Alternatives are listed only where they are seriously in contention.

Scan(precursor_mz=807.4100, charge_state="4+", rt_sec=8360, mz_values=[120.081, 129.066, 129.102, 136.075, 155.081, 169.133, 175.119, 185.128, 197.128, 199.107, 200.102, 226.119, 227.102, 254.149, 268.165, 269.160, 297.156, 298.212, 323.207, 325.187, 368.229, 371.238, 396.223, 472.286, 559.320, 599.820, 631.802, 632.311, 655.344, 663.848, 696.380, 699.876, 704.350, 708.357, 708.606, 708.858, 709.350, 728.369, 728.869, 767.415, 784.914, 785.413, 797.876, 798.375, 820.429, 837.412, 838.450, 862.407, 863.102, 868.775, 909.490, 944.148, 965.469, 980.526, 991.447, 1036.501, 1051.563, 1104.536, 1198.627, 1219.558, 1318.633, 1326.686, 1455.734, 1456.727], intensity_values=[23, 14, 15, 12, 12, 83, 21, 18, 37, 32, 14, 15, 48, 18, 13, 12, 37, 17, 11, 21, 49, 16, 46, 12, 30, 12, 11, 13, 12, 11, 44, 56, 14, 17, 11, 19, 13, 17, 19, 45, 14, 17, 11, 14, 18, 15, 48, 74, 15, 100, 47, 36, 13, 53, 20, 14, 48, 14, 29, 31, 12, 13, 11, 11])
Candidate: AGAPVPEPPKEEQQQALEQFAAAAAHSTPVR picked at isotope +1
ID confidence: high, 90%
Close rivals: none
Modified residues: none; Formula: C141H221N41O46; Calculated monoisotopic mass: 3224.6214 Da; Matched intensity: 72%; Cleavages seen: 20 of 30; Measured neutral mass: 3225.611 Da (M+1 peak); Order not shown by the fragments: A1-G2, P6-E7, P8-Q15, P29-V30
Fragment matches: {"175.119": "y(1)", "371.238": "y(3)", "472.286": "y(4)", "559.320": "y(5)", "696.380": "y(6)", "767.415": "y(7)", "838.450": "y(8)", "909.490": "y(9)", "980.526": "y(10)", "1051.563": "y(11)", "1198.627": "y(12)", "599.820": "y(12)²⁺", "1326.686": "y(13)", "663.848": "y(13)²⁺", "1455.734": "y(14)", "728.369": "y(14)²⁺", "784.914": "y(15)²⁺", "820.429": "y(16)²⁺", "868.775": "y(24)³⁺", "944.148": "y(26)³⁺", "129.066": "b(2)", "200.102": "b(3)", "297.156": "b(4)", "396.223": "b(5)", "1456.727": "y(27)-NH3²⁺", "269.160": "a(4)", "368.229": "a(5)", "169.133": "internal PV-CO", "185.128": "internal AL", "197.128": "internal PV", "199.107": "internal TP", "226.119": "internal GAP", "227.102": "internal PE", "268.165": "internal APV", "323.207": "internal PPK", "325.187": "internal GAPV", "709.350": "internal PPKEEQ", "120.081": "imm. F", "728.869": "y(14)²⁺ iso1", "785.413": "y(15)²⁺ iso1"}

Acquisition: The sample was taken from Homo sapiens. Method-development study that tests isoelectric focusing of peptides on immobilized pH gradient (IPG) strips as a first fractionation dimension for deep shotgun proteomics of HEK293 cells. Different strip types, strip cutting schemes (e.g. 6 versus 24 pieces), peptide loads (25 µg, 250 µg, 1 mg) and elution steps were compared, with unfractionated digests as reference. The sample: run type: fraction series; strain: HEK293; material: cells; dose: 250 µg peptide; fraction: 03. Proteolysis: trypsin. Fragmentation was done with HCD.